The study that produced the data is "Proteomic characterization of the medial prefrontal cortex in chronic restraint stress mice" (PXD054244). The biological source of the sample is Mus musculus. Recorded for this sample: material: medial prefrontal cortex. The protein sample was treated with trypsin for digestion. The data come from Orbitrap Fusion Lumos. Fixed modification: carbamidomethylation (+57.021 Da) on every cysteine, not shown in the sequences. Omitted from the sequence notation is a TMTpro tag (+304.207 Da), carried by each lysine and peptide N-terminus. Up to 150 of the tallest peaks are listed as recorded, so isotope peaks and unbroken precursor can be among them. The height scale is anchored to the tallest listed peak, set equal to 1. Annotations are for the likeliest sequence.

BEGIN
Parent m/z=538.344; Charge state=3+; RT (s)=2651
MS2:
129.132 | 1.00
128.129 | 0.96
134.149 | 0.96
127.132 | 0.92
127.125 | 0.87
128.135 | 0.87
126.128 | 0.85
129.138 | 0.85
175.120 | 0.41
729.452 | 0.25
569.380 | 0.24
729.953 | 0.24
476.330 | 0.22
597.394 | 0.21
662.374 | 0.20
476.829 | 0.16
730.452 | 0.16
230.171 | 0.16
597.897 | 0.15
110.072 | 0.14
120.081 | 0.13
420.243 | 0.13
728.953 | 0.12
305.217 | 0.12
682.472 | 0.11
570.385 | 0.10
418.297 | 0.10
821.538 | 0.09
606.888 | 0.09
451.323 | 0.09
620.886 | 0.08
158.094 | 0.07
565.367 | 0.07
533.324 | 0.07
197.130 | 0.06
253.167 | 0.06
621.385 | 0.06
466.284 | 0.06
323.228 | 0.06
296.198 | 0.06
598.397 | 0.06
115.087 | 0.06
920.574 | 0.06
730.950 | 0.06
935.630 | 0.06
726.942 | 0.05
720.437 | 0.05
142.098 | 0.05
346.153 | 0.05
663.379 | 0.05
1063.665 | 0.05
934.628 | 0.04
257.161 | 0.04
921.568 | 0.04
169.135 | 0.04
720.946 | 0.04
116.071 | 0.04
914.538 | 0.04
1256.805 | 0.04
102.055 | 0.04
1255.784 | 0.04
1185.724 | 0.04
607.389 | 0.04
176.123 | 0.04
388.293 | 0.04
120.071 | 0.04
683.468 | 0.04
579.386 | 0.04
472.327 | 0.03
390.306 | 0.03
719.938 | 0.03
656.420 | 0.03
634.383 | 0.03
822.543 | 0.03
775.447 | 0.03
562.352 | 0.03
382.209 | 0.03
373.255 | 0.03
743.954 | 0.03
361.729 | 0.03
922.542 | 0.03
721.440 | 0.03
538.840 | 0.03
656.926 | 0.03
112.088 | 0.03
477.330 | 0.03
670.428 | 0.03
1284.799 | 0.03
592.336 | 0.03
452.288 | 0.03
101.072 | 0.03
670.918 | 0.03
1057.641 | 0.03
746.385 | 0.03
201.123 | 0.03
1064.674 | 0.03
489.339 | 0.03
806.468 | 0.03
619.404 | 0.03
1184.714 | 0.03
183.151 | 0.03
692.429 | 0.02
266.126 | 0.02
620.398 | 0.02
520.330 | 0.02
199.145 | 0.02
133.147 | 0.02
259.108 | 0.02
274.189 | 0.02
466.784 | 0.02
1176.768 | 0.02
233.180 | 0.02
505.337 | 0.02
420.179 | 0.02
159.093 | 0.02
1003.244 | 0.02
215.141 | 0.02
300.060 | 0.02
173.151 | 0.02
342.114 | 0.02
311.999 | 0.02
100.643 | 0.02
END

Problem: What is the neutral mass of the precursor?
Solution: It comes to 1612.010 Da, via (m/z − 1.00728) × 3.

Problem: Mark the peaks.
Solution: {"175.120": "y1 +R", "274.189": "y2 +V", "373.255": "y3 +V", "472.327": "y4 +V", "569.380": "y5 +P", "682.472": "y6 +I", "476.330": "y8++ +IR", "597.394": "y10++ +LE", "420.243": "b1 +D", "533.324": "b2 +L", "662.374": "b3 +E", "466.284": "b5++ +IR", "620.886": "b8++ +IPV", "670.428": "b9++ +V", "158.094": "y1-NH3", "257.161": "y2-NH3", "821.538": "y7-NH3", "934.628": "y8-NH3", "1063.665": "y9-NH3", "914.538": "b5-NH3", "562.352": "b7-H2O++", "505.337": "a2", "634.383": "a3", "169.135": "internal-PV-CO", "197.130": "internal-PV", "199.145": "internal-VV", "296.198": "internal-PVV", "102.055": "E immonium", "112.088": "R-NH3 immonium", "305.217": "whole tag", "126.128": "reporter", "127.125": "reporter", "127.132": "reporter", "128.129": "reporter", "128.135": "reporter", "129.132": "reporter", "129.138": "reporter", "133.147": "reporter", "134.149": "reporter", "176.123": "y1 13C", "466.784": "b5++ 13C", "476.829": "y8++ 13C", "477.330": "y8++ 13C2", "570.385": "y5 13C", "597.897": "y10++ 13C", "598.397": "y10++ 13C2", "621.385": "b8++ 13C", "663.379": "b3 13C", "822.543": "y7-NH3 13C", "1064.674": "y9-NH3 13C"}

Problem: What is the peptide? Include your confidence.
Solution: DLEIRIPVVVR
How sure: firm, 99%

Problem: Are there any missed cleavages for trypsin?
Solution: Yes, 1; the enzyme did not cut after R5.